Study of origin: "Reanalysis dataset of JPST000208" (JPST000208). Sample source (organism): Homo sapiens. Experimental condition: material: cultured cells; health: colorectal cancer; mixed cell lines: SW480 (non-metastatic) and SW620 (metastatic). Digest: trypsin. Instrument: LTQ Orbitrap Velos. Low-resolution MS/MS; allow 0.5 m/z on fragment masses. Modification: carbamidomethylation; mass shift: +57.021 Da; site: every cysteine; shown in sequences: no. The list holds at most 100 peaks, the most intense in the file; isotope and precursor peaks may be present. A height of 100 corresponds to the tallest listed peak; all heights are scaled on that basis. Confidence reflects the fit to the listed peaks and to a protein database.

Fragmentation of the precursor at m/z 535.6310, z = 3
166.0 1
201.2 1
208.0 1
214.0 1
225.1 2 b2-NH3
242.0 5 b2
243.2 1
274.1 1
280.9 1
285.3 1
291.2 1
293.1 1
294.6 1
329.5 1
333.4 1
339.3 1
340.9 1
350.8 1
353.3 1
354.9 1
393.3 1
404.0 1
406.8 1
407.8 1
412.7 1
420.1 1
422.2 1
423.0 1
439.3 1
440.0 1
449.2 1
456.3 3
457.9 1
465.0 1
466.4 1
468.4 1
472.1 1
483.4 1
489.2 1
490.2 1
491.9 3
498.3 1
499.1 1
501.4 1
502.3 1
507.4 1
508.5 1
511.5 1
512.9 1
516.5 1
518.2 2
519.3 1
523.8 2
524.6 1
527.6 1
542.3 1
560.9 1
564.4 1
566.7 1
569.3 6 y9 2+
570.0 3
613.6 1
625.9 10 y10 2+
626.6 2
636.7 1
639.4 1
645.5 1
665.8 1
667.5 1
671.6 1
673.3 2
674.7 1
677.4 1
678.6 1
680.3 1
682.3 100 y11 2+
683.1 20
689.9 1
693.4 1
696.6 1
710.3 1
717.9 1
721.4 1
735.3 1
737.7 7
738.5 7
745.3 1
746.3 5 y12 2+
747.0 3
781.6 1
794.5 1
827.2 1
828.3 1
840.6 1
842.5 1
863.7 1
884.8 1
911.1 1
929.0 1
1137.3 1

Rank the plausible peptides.
LQLLPESFICKEK (99%)

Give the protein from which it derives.
F-box only protein 7 (FBXO7, Q9Y3I1), residues 277 to 289.

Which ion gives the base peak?
That's y11 2+ at m/z 682.3, in other words the last 11 residues (LLPESFICKEK), charge 2+.